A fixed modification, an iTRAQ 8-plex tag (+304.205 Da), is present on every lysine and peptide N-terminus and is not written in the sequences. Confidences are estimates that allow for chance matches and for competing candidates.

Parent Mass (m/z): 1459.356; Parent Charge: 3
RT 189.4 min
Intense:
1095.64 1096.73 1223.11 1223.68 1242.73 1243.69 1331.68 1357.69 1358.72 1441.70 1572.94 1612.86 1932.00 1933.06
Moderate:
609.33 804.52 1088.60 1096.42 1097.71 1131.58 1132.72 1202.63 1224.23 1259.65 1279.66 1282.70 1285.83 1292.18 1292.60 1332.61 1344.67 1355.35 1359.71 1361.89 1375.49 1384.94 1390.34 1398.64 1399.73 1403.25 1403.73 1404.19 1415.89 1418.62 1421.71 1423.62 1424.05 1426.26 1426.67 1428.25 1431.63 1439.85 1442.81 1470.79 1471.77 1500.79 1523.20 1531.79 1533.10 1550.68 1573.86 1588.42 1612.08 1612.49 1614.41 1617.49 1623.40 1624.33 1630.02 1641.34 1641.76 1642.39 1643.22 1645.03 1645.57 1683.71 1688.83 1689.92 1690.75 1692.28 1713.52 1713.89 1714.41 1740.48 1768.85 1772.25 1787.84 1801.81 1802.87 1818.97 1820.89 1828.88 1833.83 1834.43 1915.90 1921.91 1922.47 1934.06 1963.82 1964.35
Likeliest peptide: SLGQNPTEAELQ(+0.98)DMINEVDADGN(+0.98)GTIDFPEFLTMMAR
Reliability: 30%
Alternative assignments: SLGQNPTEAELQDMIN(+0.98)EVDADGN(+0.98)GTIDFPEFLTMMAR 30%; SLGQNPTEAELQDMINEVDADGN(+0.98)GTIDFPEFLTMMAR with an M+1 precursor 5%
Fragment assignments (first sequence): 609.33 [y5] | 1095.64 [y9] | 1242.73 [y10] | 1357.69 [y11] | 1470.79 [y12] | 1915.90 [y17] | 1344.67 [y24++] | 1523.20 [y27++] | 1623.40 [y29++] | 804.52 [b5] | 1131.58 [b8] | 1202.63 [b9] | 1331.68 [b10] | 1688.83 [b13] | 1403.25 [b24++] | 1641.34 [b28++] | 1689.92 [b29++] | 1614.41 [y29-H2O++] | 1818.97 [b31-H2O++] | 1132.72 [b8 isotope] | 1243.69 [y10 isotope] | 1332.61 [b10 isotope] | 1358.72 [y11 isotope]

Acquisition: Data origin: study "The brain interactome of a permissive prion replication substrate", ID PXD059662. Sample from Mus musculus. The sample: material: brain; treatment: in vivo formaldehyde crosslinking (transcardiac perfusion); extract: anti-PrP immunoprecipitation eluate (HuM-D18 Fab), tryptic peptides. Digest: trypsin. Mass spectrometer: Orbitrap Fusion. Fragmentation method: CID. Fragment m/z values are accurate only to about 0.5.